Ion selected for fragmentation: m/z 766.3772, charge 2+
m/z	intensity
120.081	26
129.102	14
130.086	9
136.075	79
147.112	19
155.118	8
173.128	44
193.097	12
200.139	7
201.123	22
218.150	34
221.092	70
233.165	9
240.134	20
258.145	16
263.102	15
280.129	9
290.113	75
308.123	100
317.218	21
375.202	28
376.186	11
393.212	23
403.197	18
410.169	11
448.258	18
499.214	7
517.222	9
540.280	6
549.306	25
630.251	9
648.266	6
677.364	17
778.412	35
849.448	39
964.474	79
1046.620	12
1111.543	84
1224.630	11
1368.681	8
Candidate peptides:
* YGSLFDATQTMVAK (0.99)
Formula: C68H106N16O22S
Mass error: +0.7 ppm
Share of listed intensity explained: 84%
Bond coverage: 13 of 13
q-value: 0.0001
Precursor neutral mass: 1530.740 Da
Order not shown by the fragments: none
Matched peaks: 147.112 is y1; 218.150 is y2; 317.218 is y3; 448.258 is y4; 549.306 is y5; 677.364 is y6; 778.412 is y7; 849.448 is y8; 964.474 is y9; 1111.543 is y10; 1224.630 is y11; 1368.681 is y13; 221.092 is b2; 308.123 is b3; 129.102 is y1-18; 130.086 is y1-17; 200.139 is y2-18; 201.123 is y2-17; 290.113 is b3-18; 403.197 is b4-18; 193.097 is a2; 280.129 is a3; 240.134 is internal GSL-18; 258.145 is internal GSL; 263.102 is internal FD; 376.186 is internal LFD; 120.081 is immonium F; 136.075 is immonium Y

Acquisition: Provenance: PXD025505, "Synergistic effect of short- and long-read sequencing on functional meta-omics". Experimental condition: organism: human gut metagenome; material: feces; clinical group: healthy; extract: protein fraction from sequential DNA/RNA/protein extraction, in-gel tryptic digest. The digest was prepared with trypsin. Note that the instrument was Q Exactive HF.